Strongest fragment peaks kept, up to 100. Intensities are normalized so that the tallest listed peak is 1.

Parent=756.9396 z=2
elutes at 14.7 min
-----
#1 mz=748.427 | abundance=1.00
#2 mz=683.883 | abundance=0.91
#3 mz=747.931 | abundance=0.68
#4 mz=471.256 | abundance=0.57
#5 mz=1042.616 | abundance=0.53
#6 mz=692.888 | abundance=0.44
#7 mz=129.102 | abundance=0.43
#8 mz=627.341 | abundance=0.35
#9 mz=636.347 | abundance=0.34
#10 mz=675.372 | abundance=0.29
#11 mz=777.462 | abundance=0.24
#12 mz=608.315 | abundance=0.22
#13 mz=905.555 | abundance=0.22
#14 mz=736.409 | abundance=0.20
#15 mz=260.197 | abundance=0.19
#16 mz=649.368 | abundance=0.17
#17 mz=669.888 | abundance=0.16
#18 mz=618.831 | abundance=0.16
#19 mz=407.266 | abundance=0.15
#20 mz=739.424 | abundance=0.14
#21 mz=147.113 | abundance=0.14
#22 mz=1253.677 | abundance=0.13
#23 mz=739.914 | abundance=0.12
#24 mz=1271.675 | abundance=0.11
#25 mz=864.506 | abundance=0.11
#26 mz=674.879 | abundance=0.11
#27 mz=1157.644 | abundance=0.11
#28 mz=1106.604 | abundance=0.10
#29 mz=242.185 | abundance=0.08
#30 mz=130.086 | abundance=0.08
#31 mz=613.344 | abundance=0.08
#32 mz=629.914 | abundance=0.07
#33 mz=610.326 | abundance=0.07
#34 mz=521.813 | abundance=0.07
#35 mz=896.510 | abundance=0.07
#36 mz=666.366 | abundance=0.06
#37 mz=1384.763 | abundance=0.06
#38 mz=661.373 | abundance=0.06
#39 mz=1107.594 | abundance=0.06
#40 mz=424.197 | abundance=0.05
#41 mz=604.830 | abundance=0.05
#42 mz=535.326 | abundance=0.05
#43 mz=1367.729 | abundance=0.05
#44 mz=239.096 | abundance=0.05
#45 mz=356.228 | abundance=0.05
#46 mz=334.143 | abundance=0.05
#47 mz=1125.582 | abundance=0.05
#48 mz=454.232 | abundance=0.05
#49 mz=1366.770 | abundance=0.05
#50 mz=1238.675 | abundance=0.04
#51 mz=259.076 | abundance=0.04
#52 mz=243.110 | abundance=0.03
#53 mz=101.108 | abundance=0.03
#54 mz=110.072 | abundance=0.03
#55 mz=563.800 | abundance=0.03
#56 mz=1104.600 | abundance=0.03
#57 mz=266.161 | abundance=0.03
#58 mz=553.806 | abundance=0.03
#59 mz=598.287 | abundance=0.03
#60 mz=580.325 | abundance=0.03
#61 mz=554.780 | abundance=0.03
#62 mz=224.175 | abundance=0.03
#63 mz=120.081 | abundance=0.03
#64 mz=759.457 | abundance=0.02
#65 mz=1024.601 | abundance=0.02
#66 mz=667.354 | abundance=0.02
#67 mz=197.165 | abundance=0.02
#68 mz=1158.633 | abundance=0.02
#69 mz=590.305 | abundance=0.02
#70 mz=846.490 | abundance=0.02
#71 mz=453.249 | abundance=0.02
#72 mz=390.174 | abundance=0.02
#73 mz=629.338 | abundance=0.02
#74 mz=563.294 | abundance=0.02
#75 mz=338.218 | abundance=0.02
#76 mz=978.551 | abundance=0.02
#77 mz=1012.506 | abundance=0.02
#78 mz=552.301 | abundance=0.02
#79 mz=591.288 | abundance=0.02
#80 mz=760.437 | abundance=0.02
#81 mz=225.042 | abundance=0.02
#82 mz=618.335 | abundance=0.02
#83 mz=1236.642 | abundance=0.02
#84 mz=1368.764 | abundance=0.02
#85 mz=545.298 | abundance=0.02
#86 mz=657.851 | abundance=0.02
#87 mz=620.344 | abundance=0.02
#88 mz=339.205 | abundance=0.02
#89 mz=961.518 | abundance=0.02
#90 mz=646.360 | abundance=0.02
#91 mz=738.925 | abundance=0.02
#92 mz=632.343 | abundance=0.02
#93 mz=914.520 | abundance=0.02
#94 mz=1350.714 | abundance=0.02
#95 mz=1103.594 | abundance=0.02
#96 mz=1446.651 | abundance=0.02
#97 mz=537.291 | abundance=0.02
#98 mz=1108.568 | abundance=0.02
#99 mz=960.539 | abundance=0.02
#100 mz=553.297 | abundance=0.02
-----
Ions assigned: 147.113 [y(1) +K], 260.197 [y(2) +L], 407.266 [y(3) +F], 535.326 [y(4) +Q], 649.368 [y(5) +N], 777.462 [y(6) +K], 905.555 [y(7) +K], 1042.616 [y(8) +H], 521.813 [y(8)++], 1157.644 [y(9) +D], 1271.675 [y(10) +N], 636.347 [y(10)++], 1384.763 [y(11) +L], 692.888 [y(11)++], 242.185 [b(2) +KL], 356.228 [b(3) +N], 471.256 [b(4) +D], 608.315 [b(5) +H], 736.409 [b(6) +K], 864.506 [b(7) +K], 978.551 [b(8) +N], 1106.604 [b(9) +Q], 553.806 [b(9)++], 1253.677 [b(10) +F], 627.341 [b(10)++], 1366.770 [b(11) +L], 683.883 [b(11)++], 129.102 [y(1)-H2O], 130.086 [y(1)-NH3], 632.343 [y(5)-NH3], 760.437 [y(6)-NH3], 224.175 [b(2)-H2O], 338.218 [b(3)-H2O], 339.205 [b(3)-NH3], 453.249 [b(4)-H2O], 454.232 [b(4)-NH3], 590.305 [b(5)-H2O], 591.288 [b(5)-NH3], 846.490 [b(7)-H2O], 960.539 [b(8)-H2O], 961.518 [b(8)-NH3], 545.298 [b(9)-NH3++], 1236.642 [b(10)-NH3], 618.335 [b(10)-H2O++], 618.831 [b(10)-NH3++], 674.879 [b(11)-H2O++], 675.372 [b(11)-NH3++], 101.108 [a(1)], 747.931 [prec-H2O++], 748.427 [prec-NH3++], 243.110 [NQ internal], 266.161 [HK internal], 110.072 [imm. H], 120.081 [imm. F]
Candidate: KLNDHKKNQFLK, probability 0.99
Elemental formula: C68H113N21O18 | Mass error: +4.9 ppm | Backbone bonds with an ion: 11 of 11 | Taxon: Homo sapiens | Measured neutral mass: 1511.865 Da | Order not fixed by the main ion series: none

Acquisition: The specimen is from Homo sapiens. Experimental condition: strain: SUP-B15; material: cells; extract: HLA class I bound peptides (immunoprecipitation); method: Q Exactive. Fragment ions were generated by HCD.